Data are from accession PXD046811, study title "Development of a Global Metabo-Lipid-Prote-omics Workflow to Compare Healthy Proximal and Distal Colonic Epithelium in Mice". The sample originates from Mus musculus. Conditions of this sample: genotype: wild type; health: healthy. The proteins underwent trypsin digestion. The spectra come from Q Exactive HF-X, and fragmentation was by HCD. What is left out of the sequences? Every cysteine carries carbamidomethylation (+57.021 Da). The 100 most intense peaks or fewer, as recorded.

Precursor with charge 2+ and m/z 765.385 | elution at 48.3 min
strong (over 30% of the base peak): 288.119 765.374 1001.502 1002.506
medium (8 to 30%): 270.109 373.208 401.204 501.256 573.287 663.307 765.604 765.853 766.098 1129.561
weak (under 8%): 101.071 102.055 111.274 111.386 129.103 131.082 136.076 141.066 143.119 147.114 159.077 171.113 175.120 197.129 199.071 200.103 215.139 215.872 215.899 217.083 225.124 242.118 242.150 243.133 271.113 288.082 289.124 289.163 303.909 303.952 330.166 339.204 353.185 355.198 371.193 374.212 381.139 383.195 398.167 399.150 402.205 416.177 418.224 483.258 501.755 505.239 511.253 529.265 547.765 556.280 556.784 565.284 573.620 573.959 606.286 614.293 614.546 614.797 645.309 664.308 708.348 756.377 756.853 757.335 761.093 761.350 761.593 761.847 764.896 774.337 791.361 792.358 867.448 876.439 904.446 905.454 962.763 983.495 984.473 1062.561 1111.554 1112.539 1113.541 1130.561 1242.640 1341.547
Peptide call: ASEIQPLQGTSENR
Confidence: confident
Modified residues: none
Calculated monoisotopic mass: 1528.7481 Da
Cleavages seen: 11 of 13
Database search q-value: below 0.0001
Observed mass: 1528.755 Da
Stretches of unproven order: A1-S2, S11-E12
Assignments:
mz,ion
1001.502,y(9)
1002.506,y(9) M+1
288.119,b(3)
270.109,b(3)-H2O
401.204,b(4)
663.307,y(6)
1129.561,y(10)
373.208,a(4)
501.256,y(9)++
1130.561,y(10) M+1
556.280,y(10)-H2O++
791.361,y(7)
242.150,internal-IQ
529.265,b(5)
141.066,b(2)-H2O
159.077,b(2)
984.473,y(9)-NH3
664.308,y(6) M+1
175.120,y(1)
511.253,b(5)-H2O
505.239,y(4)
904.446,y(8)
289.163,y(2)
501.755,y(9)++ M+1
102.055,immonium E
101.071,immonium Q
339.204,internal-IQP
225.124,internal-EI-H2O
565.284,y(10)++
556.784,y(10)-H2O++ M+1
606.286,y(5)
199.071,internal-SE-H2O
330.166,internal-SEI
289.124,b(3) M+1
402.205,b(4) M+1
383.195,b(4)-H2O
371.193,internal-EIQ
215.139,internal-EI-CO
243.133,internal-EI
756.377,precursor-H2O++
353.185,internal-EIQ-H2O
217.083,internal-SE
1111.554,y(10)-H2O
131.082,a(2)
271.113,b(3)-H2O M+1
792.358,y(7) M+1
1242.640,y(11)
374.212,a(4) M+1
983.495,y(9)-H2O
774.337,y(7)-NH3
905.454,y(8) M+1